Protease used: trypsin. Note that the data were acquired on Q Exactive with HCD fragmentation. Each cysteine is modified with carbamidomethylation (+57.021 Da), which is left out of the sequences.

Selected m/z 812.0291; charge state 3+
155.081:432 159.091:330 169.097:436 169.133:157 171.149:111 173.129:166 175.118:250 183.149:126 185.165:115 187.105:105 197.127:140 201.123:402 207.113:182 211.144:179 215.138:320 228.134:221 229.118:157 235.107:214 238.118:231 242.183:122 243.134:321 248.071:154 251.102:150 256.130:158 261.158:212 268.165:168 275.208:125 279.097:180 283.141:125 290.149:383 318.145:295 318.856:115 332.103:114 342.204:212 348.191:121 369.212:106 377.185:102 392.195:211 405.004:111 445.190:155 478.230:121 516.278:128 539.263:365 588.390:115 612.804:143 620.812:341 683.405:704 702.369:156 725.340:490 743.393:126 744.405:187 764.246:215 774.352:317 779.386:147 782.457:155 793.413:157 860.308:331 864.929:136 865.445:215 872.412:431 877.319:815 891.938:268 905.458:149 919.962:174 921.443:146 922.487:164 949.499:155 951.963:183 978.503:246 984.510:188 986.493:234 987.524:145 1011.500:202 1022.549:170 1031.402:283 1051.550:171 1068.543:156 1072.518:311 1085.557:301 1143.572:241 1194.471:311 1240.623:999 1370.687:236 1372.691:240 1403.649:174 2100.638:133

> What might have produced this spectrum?
SCGQCGNIPGYPASIFWFMNK
Confidence: 0.99

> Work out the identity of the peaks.
159.091 imm(W); 238.118 PAS-H2O internal; 248.071 b2; 256.130 PAS internal; 261.158 y2; 268.165 IPG internal; 318.145 PGY internal; 332.103 CGN internal; 348.191 SIF internal; 369.212 PASI internal; 392.195 y3; 516.278 PASIF internal; 539.263 y4; 620.812 y10^2; 725.340 y5; 764.246 b7; 779.386 y13^2; 860.308 b8-NH3; 872.412 y6; 877.319 b8; 921.443 y16^2; 1031.402 b10; 1072.518 y8; 1143.572 y9; 1194.471 b11; 1240.623 y10

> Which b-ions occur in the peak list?
b2, b7, b8, b10 and b11.